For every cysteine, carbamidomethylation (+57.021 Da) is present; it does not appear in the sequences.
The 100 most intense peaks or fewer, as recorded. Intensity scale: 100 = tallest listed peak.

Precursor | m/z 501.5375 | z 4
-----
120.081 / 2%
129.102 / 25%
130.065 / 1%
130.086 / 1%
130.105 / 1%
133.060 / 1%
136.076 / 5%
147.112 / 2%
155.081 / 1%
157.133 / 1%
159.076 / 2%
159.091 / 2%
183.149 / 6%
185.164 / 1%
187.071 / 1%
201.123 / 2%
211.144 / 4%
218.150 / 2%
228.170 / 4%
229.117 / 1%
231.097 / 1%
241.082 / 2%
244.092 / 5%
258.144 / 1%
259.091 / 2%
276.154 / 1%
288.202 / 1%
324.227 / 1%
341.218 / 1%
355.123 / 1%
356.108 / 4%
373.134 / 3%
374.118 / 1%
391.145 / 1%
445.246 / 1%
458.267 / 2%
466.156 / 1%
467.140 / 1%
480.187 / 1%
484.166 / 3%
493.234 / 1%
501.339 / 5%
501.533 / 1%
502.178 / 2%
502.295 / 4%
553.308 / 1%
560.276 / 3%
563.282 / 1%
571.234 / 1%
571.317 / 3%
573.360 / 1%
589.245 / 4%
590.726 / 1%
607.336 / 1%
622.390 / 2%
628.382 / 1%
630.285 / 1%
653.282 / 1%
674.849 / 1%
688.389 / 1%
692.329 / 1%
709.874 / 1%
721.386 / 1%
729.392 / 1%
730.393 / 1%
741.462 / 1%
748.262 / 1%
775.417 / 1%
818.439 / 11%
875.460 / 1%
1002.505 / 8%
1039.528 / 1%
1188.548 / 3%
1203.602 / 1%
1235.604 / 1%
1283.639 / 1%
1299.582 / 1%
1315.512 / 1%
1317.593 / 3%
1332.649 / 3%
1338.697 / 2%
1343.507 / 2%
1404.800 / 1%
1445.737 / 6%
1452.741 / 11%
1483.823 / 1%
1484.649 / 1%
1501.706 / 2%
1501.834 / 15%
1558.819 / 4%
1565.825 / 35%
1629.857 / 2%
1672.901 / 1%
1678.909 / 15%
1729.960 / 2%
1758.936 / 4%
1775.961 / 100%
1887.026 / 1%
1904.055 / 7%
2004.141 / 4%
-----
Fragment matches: {"147.11": "y1", "218.15": "y2", "573.36": "y5", "688.39": "y6", "1338.70": "y11", "1452.74": "y12", "1565.83": "y13", "1678.91": "y14", "1775.96": "y15", "1904.06": "y16", "228.17": "b2", "1672.90": "b14", "129.10": "y1-18", "130.09": "y1-17", "201.12": "y2-17", "1758.94": "y15-17", "1887.03": "y16-17", "211.14": "b2-17", "501.53": "precursor^4", "229.12": "internal-S[+27.9949]I", "324.23": "internal-PLL", "341.22": "internal-LLN", "356.11": "internal-EDE-18", "374.12": "internal-EDE", "130.11": "y1-18 M+1"}
First choice: VKPLLNS[+27.9949]IRHEDELLAK (more likely than not)
Precursor neutral mass: 2002.121 Da

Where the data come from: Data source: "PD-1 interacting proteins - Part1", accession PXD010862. The sample was taken from Mus musculus. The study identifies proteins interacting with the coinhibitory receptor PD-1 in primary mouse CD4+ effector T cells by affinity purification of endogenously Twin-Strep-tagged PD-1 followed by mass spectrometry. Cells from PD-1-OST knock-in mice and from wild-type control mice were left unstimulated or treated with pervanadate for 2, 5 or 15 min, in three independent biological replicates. Conditions of this sample: material: CD4+ effector T cells; extract: Strep-Tactin affinity purification of PD-1 complexes. Protease for the digest: trypsin. Spectra were acquired on Orbitrap Fusion Lumos. Note that fragments of known charge are reported as if singly charged.